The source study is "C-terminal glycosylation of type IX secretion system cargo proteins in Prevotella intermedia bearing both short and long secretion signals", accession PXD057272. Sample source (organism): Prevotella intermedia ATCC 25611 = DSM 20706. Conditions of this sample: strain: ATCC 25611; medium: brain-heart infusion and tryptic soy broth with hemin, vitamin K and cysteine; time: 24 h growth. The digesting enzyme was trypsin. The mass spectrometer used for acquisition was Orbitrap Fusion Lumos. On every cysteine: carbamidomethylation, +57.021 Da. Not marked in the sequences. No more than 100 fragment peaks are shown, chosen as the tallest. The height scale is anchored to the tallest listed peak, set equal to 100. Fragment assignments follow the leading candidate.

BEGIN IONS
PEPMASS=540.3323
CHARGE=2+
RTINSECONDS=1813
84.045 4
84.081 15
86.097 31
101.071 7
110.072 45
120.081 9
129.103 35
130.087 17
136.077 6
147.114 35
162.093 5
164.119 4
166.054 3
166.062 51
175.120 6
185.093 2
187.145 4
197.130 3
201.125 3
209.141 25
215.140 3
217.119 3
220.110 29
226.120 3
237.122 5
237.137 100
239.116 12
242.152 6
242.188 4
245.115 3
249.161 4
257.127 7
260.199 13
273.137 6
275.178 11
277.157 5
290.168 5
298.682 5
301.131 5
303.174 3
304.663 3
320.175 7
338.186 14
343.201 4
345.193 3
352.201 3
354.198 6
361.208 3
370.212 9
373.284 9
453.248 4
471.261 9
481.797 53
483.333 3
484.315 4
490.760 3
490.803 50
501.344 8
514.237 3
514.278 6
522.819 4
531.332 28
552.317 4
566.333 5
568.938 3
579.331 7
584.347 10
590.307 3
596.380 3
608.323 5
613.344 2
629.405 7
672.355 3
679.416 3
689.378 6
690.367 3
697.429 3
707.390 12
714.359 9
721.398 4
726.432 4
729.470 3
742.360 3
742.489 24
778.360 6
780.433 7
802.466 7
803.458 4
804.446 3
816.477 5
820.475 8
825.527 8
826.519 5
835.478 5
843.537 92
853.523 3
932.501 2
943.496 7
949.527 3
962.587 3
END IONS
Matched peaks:
| m/z | ion |
|---|---|
| 147.11 | y1+ +K |
| 260.20 | y2+ +L |
| 373.28 | y3+ +L |
| 501.34 | y4+ +Q |
| 629.41 | y5+ +Q |
| 742.49 | y6+ +L |
| 843.54 | y7+ +T |
| 490.80 | y8++ +H |
| 237.14 | b2+ +VH |
| 338.19 | b3+ +T |
| 579.33 | b5+ +LQ |
| 290.17 | b5++ |
| 707.39 | b6+ +Q |
| 354.20 | b6++ |
| 820.48 | b7+ +L |
| 129.10 | y1-H2O+ |
| 130.09 | y1-NH3+ |
| 242.19 | y2-H2O+ |
| 483.33 | y4-H2O+ |
| 484.32 | y4-NH3+ |
| 825.53 | y7-H2O+ |
| 962.59 | y8-H2O+ |
| 481.80 | y8-H2O++ |
| 320.18 | b3-H2O+ |
| 689.38 | b6-H2O+ |
| 690.37 | b6-NH3+ |
| 345.19 | b6-H2O++ |
| 802.47 | b7-H2O+ |
| 209.14 | a2+ |
| 531.33 | precursor-H2O++ |
| 187.15 | int(TL-CO) |
| 197.13 | int(TL-H2O) |
| 215.14 | int(TL) |
| 239.12 | int(HT) |
| 242.15 | int(LQ) |
| 257.13 | int(QQ) |
| 343.20 | int(TLQ) |
| 352.20 | int(HTL) |
| 370.21 | int(LQQ) |
| 471.26 | int(TLQQ) |
| 84.05 | Q-NH3 immonium |
| 84.08 | K-NH3 immonium |
| 86.10 | L/I immonium |
| 101.07 | Q immonium |
| 110.07 | H immonium |
Peptide matches:
#1 VHTLQQLLK - 99%
Modifications: none; Molecular formula: C49H86N14O13; Theoretical neutral mass: 1078.6499 Da; Error: +0.2 ppm; Share of listed intensity explained: 71%; Bonds covered: 8 of 8; Protein's organism: Prevotella intermedia; Observed mass: 1078.650 Da